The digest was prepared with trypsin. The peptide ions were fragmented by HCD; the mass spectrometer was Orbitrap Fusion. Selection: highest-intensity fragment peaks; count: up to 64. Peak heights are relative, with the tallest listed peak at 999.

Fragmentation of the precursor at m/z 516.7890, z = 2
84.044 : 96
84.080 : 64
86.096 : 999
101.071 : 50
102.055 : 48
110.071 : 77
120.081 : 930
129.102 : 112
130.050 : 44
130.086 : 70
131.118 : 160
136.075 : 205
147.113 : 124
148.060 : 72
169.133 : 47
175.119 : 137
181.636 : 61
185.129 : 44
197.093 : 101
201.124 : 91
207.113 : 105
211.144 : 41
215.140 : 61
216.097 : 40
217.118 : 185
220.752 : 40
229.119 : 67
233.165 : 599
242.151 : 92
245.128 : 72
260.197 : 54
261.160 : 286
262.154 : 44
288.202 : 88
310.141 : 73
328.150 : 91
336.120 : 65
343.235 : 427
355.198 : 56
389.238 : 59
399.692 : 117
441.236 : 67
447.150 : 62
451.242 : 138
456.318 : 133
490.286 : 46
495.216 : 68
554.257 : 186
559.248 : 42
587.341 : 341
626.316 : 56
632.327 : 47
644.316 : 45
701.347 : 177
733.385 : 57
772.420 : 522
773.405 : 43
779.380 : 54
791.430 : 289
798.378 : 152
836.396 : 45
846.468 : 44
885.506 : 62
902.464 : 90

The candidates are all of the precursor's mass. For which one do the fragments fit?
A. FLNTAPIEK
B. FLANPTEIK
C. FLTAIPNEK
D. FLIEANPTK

It's B: FLANPTEIK.

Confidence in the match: 0.99
Ions assigned:
mz,ion
84.04,imm E-18
84.08,imm K-17
86.10,imm L/I
102.06,imm E
120.08,imm F
129.10,y1-18
130.09,y1-17
147.11,y1
185.13,int(LA)
233.17,a2
260.20,y2
261.16,b2
310.14,int(PTE-18)
328.15,int(PTE)
389.24,y3
441.24,int(PTEI)
490.29,y4
587.34,y5
772.42,y7
885.51,y8